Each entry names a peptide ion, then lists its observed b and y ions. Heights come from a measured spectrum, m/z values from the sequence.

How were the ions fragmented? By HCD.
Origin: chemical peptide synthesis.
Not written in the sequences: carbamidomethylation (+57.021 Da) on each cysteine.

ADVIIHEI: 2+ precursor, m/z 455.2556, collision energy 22
132.102 3 y1
187.071 44 b2
261.145 1 y2
286.140 46 b3
312.689 1 y5^2
362.224 27 y6^2
389.708 1 b7^2
398.203 39 y3
399.224 13 b4
419.737 1 y7^2
511.287 82 y4
624.372 100 y5
649.367 2 b6
723.440 67 y6
778.409 4 b7
838.467 19 y7

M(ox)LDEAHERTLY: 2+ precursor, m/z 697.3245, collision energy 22
182.081 2 y1
261.127 13 b2
295.165 3 y2
376.154 11 b3
396.213 1 y3
409.711 1 y6^2
499.722 6 b8^2
505.196 7 b4
509.751 5 y8^2
550.245 38 b9^2
552.314 10 y4
567.265 12 y9^2
576.233 7 b5
606.788 100 b10^2
623.807 4 y10^2
681.357 17 y5
713.292 10 b6
818.416 23 y6
842.335 6 b7
889.453 14 y7
998.436 3 b8
1018.495 13 y8
1099.484 3 b9
1133.522 20 y9
1212.568 1 b10
1246.606 2 y10

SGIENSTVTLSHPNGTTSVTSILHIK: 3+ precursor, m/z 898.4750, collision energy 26
258.145 45 b3
387.187 17 b4
501.230 16 b5
510.340 14 y4
734.412 24 y14^2
802.941 19 y15^2
811.504 21 y7
846.457 25 y16^2
902.999 24 y17^2
953.523 100 y18^2
1003.057 76 y19^2
1053.581 80 y20^2
1097.097 43 y21^2
1154.119 89 y22^2
1218.640 81 y23^2
1467.817 43 y14

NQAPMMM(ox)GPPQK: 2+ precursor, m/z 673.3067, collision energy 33
147.113 5 y1
243.109 42 b2
314.146 22 b3
372.224 2 y3
469.277 10 y4
516.737 9 y9^2
526.298 8 y5
552.256 2 y10^2
673.334 100 y6
804.374 5 y7
935.415 3 y8
1032.468 36 y9
1103.505 21 y10

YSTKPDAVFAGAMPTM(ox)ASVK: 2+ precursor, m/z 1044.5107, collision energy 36
147.113 27 y1
246.181 10 y2
251.103 23 b2
333.213 25 y3
404.250 37 y4
551.286 12 y5
652.333 9 y6
749.386 100 y7
763.362 9 b7
862.430 23 b8
880.427 13 y8
1008.485 23 y10
1009.499 8 b9
1079.522 12 y11
1080.536 13 b10
1208.595 13 b12
1226.591 24 y12
1339.635 12 b13
1608.776 10 y16

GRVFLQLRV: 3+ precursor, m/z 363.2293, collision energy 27
118.086 3 y1
214.130 11 b2
274.187 12 y2
313.198 21 b3
387.271 66 y3
460.267 100 b4
515.330 78 y4
573.351 27 b5
628.414 6 y5

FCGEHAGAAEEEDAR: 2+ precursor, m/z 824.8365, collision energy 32
175.119 10 y1
246.156 100 y2
308.106 15 b2
361.183 6 y3
365.128 8 b3
490.226 7 y4
494.170 8 b4
578.255 39 y11^2
619.268 11 y5
631.229 36 b5
671.287 26 y13^2
702.262 38 b13^2
702.266 38 b6
748.311 9 y6
751.302 25 y14^2
759.288 7 b7
819.348 25 y7
830.325 16 b8
890.385 16 y8
901.362 7 b9
947.406 95 y9
1018.444 78 y10
1030.405 6 b10
1155.503 33 y11
1159.447 4 b11
1284.545 3 y12
1288.490 4 b12
1341.567 21 y13
1403.517 29 b13

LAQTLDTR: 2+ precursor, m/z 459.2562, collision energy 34
175.119 17 y1
185.128 24 b2
252.642 3 y4^2
276.167 100 y2
313.187 6 b3
367.196 2 y6^2
391.194 22 y3
414.235 2 b4
504.278 21 y4
605.325 57 y5
733.384 44 y6
804.421 36 y7

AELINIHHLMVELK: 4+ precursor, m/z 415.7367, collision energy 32
147.113 68 y1
201.087 67 b2
260.197 100 y2
314.171 16 b3
389.239 17 y3
427.255 3 b4
435.249 26 y7^2
449.592 2 y11^3
464.754 6 b8^2
488.308 31 y4
503.779 84 y8^2
521.296 5 b9^2
530.301 3 y13^3
560.321 17 y9^2
617.342 84 y10^2
619.348 34 y5
673.884 53 y11^2
730.426 3 y12^2
732.432 38 y6
869.491 75 y7
928.500 8 b8
1006.550 30 y8
1119.634 3 y9

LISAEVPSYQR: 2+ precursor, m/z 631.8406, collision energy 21
175.119 1 y1
227.175 46 b2
303.178 2 y2
314.207 10 b3
325.666 1 y5^2
375.201 1 y6^2
385.245 5 b4
439.722 1 y7^2
466.241 1 y3
475.241 1 y8^2
514.287 16 b5
518.757 12 y9^2
553.273 2 y4
575.299 4 y10^2
613.356 33 b6
650.326 100 y5
710.408 1 b7
749.394 22 y6
797.440 1 b8
878.437 17 y7
949.474 10 y8
960.504 1 b9
1036.506 69 y9
1088.562 1 b10
1149.590 1 y10

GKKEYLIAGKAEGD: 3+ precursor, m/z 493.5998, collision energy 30
134.045 6 y1
186.124 11 b2
191.066 5 y2
288.635 1 y6^2
303.666 2 b5^2
314.219 2 b3
320.109 1 y3
324.153 7 y7^2
360.208 23 b6^2
380.695 5 y8^2
391.146 3 y4
416.750 14 b7^2
443.261 4 b4
452.269 2 b8^2
480.779 1 b9^2
519.241 6 y5
544.827 1 b10^2
576.262 46 y6
580.345 1 b11^2
606.325 10 b5
644.867 2 b12^2
647.299 100 y7
673.377 2 b13^2
719.409 43 b6
760.384 18 y8
832.493 4 b7
873.468 1 y9
903.530 1 b8

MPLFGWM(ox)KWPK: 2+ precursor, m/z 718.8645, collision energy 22
147.113 5 y1
229.101 7 b2
244.166 100 y2
342.185 32 b3
430.245 30 y3
489.253 20 b4
546.274 7 b5
548.276 10 y8^2
597.285 6 b9^2
604.818 35 y9^2
645.812 11 b10^2
653.344 86 y10^2
705.375 11 y5
732.354 4 b6
891.455 12 y6
948.476 42 y7
1007.484 18 b8
1095.544 24 y8
1193.563 55 b9
1305.681 7 y10

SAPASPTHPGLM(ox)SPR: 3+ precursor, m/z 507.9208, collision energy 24
159.076 17 b2
175.119 1 y1
256.129 8 b3
272.172 1 y2
327.166 1 b4
359.204 1 y3
387.202 41 y7^2
414.198 1 b5
455.732 3 y8^2
506.256 1 y9^2
554.782 22 y10^2
598.298 57 y11^2
619.323 1 y5
633.817 37 y12^2
676.345 2 y6
682.343 100 y13^2
773.397 13 y7
910.456 1 y8
1011.504 1 y9
1108.557 1 y10

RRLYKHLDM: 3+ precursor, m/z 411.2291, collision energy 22
150.058 50 y1
265.085 52 y2
359.230 24 b5^2
427.759 29 b6^2
484.301 100 b7^2
541.815 87 b8^2